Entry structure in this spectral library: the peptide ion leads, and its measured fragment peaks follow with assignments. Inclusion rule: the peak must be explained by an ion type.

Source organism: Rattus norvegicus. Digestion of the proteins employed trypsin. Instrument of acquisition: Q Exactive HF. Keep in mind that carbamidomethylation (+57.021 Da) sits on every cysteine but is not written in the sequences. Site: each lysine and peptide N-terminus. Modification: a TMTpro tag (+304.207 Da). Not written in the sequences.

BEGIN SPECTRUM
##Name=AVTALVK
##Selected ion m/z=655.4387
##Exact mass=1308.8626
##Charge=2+
(286.176 0.010) int(TAL);
(305.214 0.081) whole tag;
(348.256 0.060) a1;
(376.251 0.243) b1;
(385.244 0.012) int(VTAL);
(447.325 0.030) a2;
(451.320 0.252) y1;
(475.320 0.156) b2;
(548.374 0.022) a3;
(550.388 0.159) y2;
(558.358 0.017) b3-H2O;
(576.368 0.141) b3;
(619.409 0.025) a4;
(629.394 0.038) b4-H2O;
(646.437 0.017) parent-H2O^2;
(647.405 0.234) b4;
(663.472 0.136) y3;
(732.495 0.037) a5;
(734.509 0.106) y4;
(760.489 0.342) b5;
(831.561 0.015) a6;
(835.557 0.168) y5;
(859.557 0.228) b6;
(934.625 0.097) y6;
(1309.871 1.000) parent
END SPECTRUM
Confidence in the match: 0.99

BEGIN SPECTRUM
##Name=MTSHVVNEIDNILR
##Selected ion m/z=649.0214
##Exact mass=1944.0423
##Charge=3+
(110.071 1.000) immonium H;
(158.092 0.019) y1-NH3;
(175.119 0.125) y1;
(244.093 0.020) int(NE);
(271.177 0.025) y2-NH3;
(288.203 0.020) y2;
(305.215 0.021) whole tag;
(343.161 0.049) int(VNE);
(436.255 0.072) b1;
(498.303 0.026) y4-NH3;
(515.330 0.247) y4;
(519.293 0.021) b2-H2O;
(537.303 0.117) b2;
(596.340 0.057) a3;
(606.324 0.217) b3-H2O;
(624.335 0.778) b3;
(630.357 0.094) y5;
(733.399 0.478) a4;
(743.383 0.225) b4-H2O;
(743.440 0.170) y6;
(761.394 0.726) b4;
(832.467 0.058) a5;
(854.472 0.035) y7-H2O;
(860.462 0.155) b5;
(872.483 0.132) y7;
(959.530 0.041) b6;
(969.500 0.071) y8-NH3;
(986.527 0.491) y8;
(1068.569 0.043) y9-NH3;
(1085.595 0.673) y9;
(1167.638 0.018) y10-NH3;
(1174.619 0.021) a8;
(1184.663 0.206) y10;
(1202.616 0.058) b8;
(1321.724 0.033) y11;
(1408.755 0.018) y12;
(1430.728 0.028) b10
END SPECTRUM
Confidence in the match: 0.99